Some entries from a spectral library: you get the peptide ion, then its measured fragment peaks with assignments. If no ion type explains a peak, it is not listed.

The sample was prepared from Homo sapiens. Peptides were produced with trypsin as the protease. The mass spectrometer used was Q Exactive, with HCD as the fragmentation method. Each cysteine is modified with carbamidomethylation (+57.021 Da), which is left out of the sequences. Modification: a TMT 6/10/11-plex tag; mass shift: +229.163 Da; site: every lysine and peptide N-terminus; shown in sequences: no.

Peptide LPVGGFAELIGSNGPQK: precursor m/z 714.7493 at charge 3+
> 120.081 0.48 <immonium F>
> 230.170 1.00 <tag ion>
> 315.260 0.04 <a1>
> 343.254 0.17 <b1>
> 376.276 0.73 <y1>
> 487.307 0.09 <y2-NH3>
> 504.334 0.30 <y2>
> 539.376 0.12 <b3>
> 601.387 0.12 <y3>
> 653.419 0.27 <b5>
> 658.411 0.11 <y4>
> 800.491 0.15 <b6>
> 871.523 0.04 <b7>
> 899.481 0.07 <y7-NH3>
> 916.504 0.09 <y7>
> 972.570 0.04 <a8>
> 1000.564 0.23 <b8>
> 1113.646 0.11 <b9>
Assignment confidence: 99%

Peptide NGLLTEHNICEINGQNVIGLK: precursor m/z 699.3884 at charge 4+
> 133.043 0.02 <immonium C(cam)>
> 172.072 0.06 <int NG>
> 186.087 0.04 <int GQ>
> 186.124 0.06 <int NV-CO>
> 200.139 0.02 <int NI-CO>
> 214.119 0.04 <int NV>
> 228.135 0.03 <int NI>
> 230.170 0.22 <tag ion>
> 243.109 0.03 <int QN>
> 252.109 0.04 <int HN>
> 285.156 0.02 <int ING>
> 290.081 0.07 <int CE>
> 300.130 0.05 <int NGQ>
> 344.214 0.03 <b1>
> 376.276 0.46 <y1>
> 401.235 0.05 <b2>
> 403.165 0.05 <int ICE>
> 414.173 0.02 <int NGQN>
> 486.325 0.03 <a3>
> 488.775 0.03 <b7-H2O²⁺>
> 489.360 0.19 <y2>
> 497.780 0.22 <b7²⁺>
> 514.319 0.13 <b3>
> 517.208 0.04 <int NICE>
> 545.797 0.05 <b8-H2O²⁺>
> 546.382 1.00 <y3>
> 554.801 0.69 <b8²⁺>
> 602.338 0.02 <b9-H2O²⁺>
> 611.343 0.32 <b9²⁺>
> 627.403 0.13 <b4>
> 659.466 0.69 <y4>
> 682.847 0.04 <b10-NH3²⁺>
> 691.358 0.19 <b10²⁺>
> 710.441 0.03 <b5-H2O>
> 728.451 0.11 <b5>
> 746.874 0.02 <b11-H2O²⁺>
> 747.368 0.06 <b11-NH3²⁺>
> 755.880 0.50 <b11²⁺>
> 758.534 0.05 <y5>
> 803.911 0.02 <b12-NH3²⁺>
> 812.422 0.13 <b12²⁺>
> 829.497 0.04 <a6>
> 839.484 0.04 <b6-H2O>
> 857.493 0.29 <b6>
> 869.445 0.07 <b13²⁺>
> 872.580 0.03 <y6>
> 889.444 0.02 <b14-NH3²⁺>
> 897.954 0.05 <b14²⁺>
> 953.472 0.02 <b15-NH3²⁺>
> 961.983 0.02 <b15²⁺>
> 966.558 0.02 <a7>
> 994.553 0.09 <b7>
> 1010.494 0.02 <b16-NH3²⁺>
> 1019.003 0.02 <b16²⁺>
> 1108.593 0.08 <b8>
> 1221.678 0.07 <b9>
Assignment confidence: 99%

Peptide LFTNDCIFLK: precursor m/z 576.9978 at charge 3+
> 120.081 0.44 <immonium F>
> 133.043 0.13 <immonium C(cam)>
> 198.087 0.01 <int TN-H2O>
> 216.098 0.02 <int TN>
> 230.077 0.04 <int ND>
> 230.170 0.51 <tag ion>
> 233.165 0.12 <int IF-CO>
> 261.160 0.02 <int IF>
> 313.114 0.02 <int TND-H2O>
> 315.259 0.11 <a1>
> 331.125 0.02 <int TND>
> 343.254 0.31 <b1>
> 376.276 1.00 <y1>
> 462.327 0.04 <a2>
> 489.360 0.75 <y2>
> 490.323 0.52 <b2>
> 563.375 0.04 <a3>
> 573.361 0.08 <b3-H2O>
> 591.371 0.24 <b3>
> 636.428 0.73 <y3>
> 677.418 0.04 <a4>
> 687.405 0.04 <b4-H2O>
> 705.413 0.22 <b4>
> 749.511 0.06 <y4>
> 820.440 0.52 <b5>
> 952.476 0.22 <a6>
> 963.449 0.02 <b6-NH3>
> 980.470 0.28 <b6>
> 1065.567 0.02 <a7>
> 1093.551 0.04 <b7>
Assignment confidence: 99%

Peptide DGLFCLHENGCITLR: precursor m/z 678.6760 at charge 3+
> 120.081 0.37 <immonium F>
> 133.043 0.15 <immonium C(cam)>
> 158.093 0.08 <y1-NH3>
> 175.119 0.33 <y1>
> 230.170 1.00 <tag ion>
> 271.176 0.03 <y2-NH3>
> 331.688 0.03 <y5²⁺>
> 345.197 0.09 <b1>
> 372.224 0.03 <y3-NH3>
> 389.250 0.03 <y3>
> 402.218 0.07 <b2>
> 487.309 0.16 <a3>
> 488.254 0.09 <int CITL>
> 515.303 0.38 <b3>
> 536.777 0.08 <b7²⁺>
> 550.269 0.09 <y9²⁺>
> 601.300 0.02 <b8²⁺>
> 634.376 0.07 <a4>
> 662.371 0.38 <b4>
> 686.829 0.03 <b10²⁺>
> 687.330 0.03 <b10²⁺+i>
> 719.389 0.16 <y6>
> 766.846 0.02 <b11²⁺>
> 794.407 0.20 <a5>
> 822.402 0.42 <b5>
> 833.430 0.28 <y7>
> 907.491 0.09 <a6>
> 935.484 0.18 <b6>
> 962.471 0.31 <y8>
> 1099.527 0.15 <y9>
> 1212.615 0.03 <y10>
Assignment confidence: 99%

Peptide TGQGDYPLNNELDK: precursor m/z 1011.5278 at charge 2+
> 136.076 0.02 <immonium Y>
> 230.170 0.81 <tag ion>
> 303.222 0.04 <a1>
> 325.187 0.03 <int PLN>
> 331.218 0.16 <b1>
> 376.276 0.69 <y1>
> 388.239 0.04 <b2>
> 488.303 0.15 <a3>
> 491.303 0.22 <y2>
> 516.298 0.14 <b3>
> 573.321 0.04 <b4>
> 604.388 0.15 <y3>
> 688.347 1.00 <b5>
> 715.415 0.05 <y4-H2O>
> 733.430 0.09 <y4>
> 823.416 0.11 <a6>
> 847.473 0.12 <y5>
> 851.410 0.37 <b6>
> 948.469 0.04 <b7>
> 961.514 0.10 <y6>
> 1002.521 0.04 <precursor-H2O²⁺>
> 1003.019 0.09 <precursor-NH3²⁺>
> 1033.553 0.03 <a8>
> 1061.545 0.04 <b8>
> 1171.655 0.33 <y8>
> 1175.584 0.04 <b9>
> 1289.630 0.05 <b10>
> 1317.692 0.03 <y9-NH3>
> 1334.716 0.12 <y9>
> 1418.686 0.05 <b11>
> 1506.771 0.09 <y11>
> 1646.797 0.15 <b13>
Assignment confidence: 99%

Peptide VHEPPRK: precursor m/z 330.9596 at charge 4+
> 230.170 1.00 <tag ion>
> 233.652 0.13 <b2²⁺>
> 266.692 0.02 <y2²⁺>
> 301.243 0.24 <a1>
> 306.705 0.10 <y3-NH3²⁺>
> 315.218 0.03 <y3²⁺>
> 315.855 0.04 <b6³⁺>
> 329.239 0.48 <b1>
> 351.214 0.04 <int PPR>
> 355.231 0.07 <y4-NH3²⁺>
> 363.745 0.50 <y4²⁺>
> 376.276 0.20 <y1>
> 419.260 0.07 <y5-H2O²⁺>
> 428.266 0.04 <y5²⁺>
> 438.303 0.07 <a2>
> 466.297 0.18 <b2>
> 612.404 0.10 <y3-NH3>
Assignment confidence: 99%